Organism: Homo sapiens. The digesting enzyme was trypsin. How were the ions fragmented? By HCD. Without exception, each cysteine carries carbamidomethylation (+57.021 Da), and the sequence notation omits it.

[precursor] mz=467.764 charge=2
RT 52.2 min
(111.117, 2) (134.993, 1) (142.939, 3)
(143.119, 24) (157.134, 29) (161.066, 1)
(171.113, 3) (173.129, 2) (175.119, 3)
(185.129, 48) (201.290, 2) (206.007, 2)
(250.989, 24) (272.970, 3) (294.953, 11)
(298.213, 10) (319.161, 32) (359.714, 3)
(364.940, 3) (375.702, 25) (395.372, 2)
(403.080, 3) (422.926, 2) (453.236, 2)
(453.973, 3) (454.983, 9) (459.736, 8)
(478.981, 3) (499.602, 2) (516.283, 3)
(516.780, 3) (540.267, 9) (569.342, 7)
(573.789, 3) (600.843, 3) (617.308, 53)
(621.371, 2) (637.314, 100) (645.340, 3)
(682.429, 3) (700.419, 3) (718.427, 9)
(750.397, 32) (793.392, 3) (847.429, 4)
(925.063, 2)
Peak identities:
y1 175.119
y4 540.267
y5 637.314
y5 2+ 319.161
y6 750.397
y6 2+ 375.702
b2 185.129
b3 298.213
a2 157.134
Possible sequences:
* AILPSFMR (prob. 98%)
Elemental formula: C43H71N11O10S | Monoisotopic mass: 933.5106 Da | Cleavages seen: 4 of 7 | Observed mass: 933.513 Da | Residues whose order the peaks leave open: A1-I2, S5-M7